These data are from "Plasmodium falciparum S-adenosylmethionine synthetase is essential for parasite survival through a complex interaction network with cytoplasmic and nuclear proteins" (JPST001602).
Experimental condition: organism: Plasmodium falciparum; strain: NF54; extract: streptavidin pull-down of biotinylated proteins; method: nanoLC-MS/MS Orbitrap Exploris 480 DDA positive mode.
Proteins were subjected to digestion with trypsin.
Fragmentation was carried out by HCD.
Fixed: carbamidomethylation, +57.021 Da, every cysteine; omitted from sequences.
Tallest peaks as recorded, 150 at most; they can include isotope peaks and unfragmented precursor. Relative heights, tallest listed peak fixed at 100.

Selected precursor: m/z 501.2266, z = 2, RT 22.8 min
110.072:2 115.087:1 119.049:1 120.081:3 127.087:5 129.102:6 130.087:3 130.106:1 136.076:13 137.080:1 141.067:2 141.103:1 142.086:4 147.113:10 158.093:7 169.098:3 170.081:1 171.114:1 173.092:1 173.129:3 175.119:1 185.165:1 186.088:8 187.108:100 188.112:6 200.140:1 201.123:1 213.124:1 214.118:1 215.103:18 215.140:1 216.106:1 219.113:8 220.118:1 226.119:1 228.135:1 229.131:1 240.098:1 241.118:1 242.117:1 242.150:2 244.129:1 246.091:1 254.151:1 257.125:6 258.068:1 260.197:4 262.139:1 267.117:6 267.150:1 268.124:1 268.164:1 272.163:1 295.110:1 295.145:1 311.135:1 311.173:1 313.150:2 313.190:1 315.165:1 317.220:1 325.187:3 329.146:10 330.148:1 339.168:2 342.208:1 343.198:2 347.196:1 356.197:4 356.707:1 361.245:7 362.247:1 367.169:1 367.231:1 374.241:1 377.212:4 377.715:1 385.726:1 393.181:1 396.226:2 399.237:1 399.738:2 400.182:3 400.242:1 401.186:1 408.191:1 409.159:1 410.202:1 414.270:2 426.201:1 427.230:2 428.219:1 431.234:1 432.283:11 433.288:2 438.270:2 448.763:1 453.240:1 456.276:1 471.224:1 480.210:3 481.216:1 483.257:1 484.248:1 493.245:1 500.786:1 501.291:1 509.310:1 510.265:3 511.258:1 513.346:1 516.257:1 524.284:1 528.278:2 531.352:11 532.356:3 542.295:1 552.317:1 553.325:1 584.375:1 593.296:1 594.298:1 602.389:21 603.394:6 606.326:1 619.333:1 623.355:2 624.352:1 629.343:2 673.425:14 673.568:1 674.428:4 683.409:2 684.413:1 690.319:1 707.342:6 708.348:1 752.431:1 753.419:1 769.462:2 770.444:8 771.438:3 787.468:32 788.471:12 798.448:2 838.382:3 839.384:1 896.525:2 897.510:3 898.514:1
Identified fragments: 129.102 -> y(1)-H2O+ | 130.087 -> y(1)-NH3+ | 130.106 -> y(1)-H2O+ isotope | 136.076 -> imm. Y | 137.080 -> imm. Y isotope | 147.113 -> y(1)+ | 244.129 -> y(2)-H2O+ | 262.139 -> y(2)+ | 267.117 -> a(2)+ | 295.110 -> b(2)+ | 393.181 -> y(3)+ | 409.159 -> b(3)+ | 480.210 -> y(4)+ | 481.216 -> y(4)+ isotope | 593.296 -> y(5)+ | 594.298 -> y(5)+ isotope | 690.319 -> y(6)-NH3+ | 707.342 -> y(6)+ | 708.348 -> y(6)+ isotope | 838.382 -> y(7)+ | 839.384 -> y(7)+ isotope
Plausible peptides:
- YMNISMDK (strong)
Modifications: none; Formula: C42H68N10O14S2; Error: +2.9 ppm; Explained intensity: 12%; Backbone bonds with an ion: 7 of 7; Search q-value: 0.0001